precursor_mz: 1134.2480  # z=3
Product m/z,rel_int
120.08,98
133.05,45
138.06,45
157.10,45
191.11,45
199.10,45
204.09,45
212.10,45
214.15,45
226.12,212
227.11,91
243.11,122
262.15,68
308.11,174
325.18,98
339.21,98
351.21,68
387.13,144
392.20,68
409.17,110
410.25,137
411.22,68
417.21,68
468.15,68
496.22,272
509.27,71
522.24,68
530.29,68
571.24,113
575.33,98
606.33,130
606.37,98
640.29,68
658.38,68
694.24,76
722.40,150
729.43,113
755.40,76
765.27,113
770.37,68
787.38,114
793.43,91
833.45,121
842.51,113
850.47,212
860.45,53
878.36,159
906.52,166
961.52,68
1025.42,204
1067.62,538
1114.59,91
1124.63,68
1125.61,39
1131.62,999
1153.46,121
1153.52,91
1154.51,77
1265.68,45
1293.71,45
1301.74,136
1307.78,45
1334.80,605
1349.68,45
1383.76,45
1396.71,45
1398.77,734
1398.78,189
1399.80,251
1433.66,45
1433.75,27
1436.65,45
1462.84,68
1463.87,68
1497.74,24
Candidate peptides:
* FC[+57.0215]C[+57.0215]PEALFQPNLLGLNQPGLPQLALLSM[+15.9949]SR (high)
Mods: carbamidomethylation on C2, carbamidomethylation on C3 and oxidation on M28
Elemental formula: C151H242N40O43S3
Mass error: +2.4 ppm
Share of listed intensity explained: 55%
Neutral mass: 3399.722 Da
Ions assigned: y10 at 1131.62; y13-CH4SO at 1334.80; y10-CH4SO at 1067.62; y4 at 496.22; y13 M+1 at 1399.80; b8 at 1025.42; y13 at 1398.78; b2 at 308.11; y8 at 906.52; b7 at 878.36; y6 at 722.40; internal C[+57.0215]PE at 387.13; y12 at 1301.74; b9 at 1153.46; y7-CH4SO at 729.43; b6 at 765.27; y8-CH4SO at 842.51; imm. F at 120.08; internal LPQ at 339.21; y7 at 793.43; y10-NH3 at 1114.59; b5 at 694.24; y14-NH3^2+ at 755.40; y9-NH3^2+ at 509.27; y2 at 262.15; y21^2+ at 1124.63; y14-CH4SO at 1462.84

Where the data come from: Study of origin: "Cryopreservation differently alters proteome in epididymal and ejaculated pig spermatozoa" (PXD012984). The sample is from Sus scrofa domesticus. Sample details: material: spermatozoa. The peptides come from proteins digested with trypsin. The peptides were measured on TripleTOF 5600.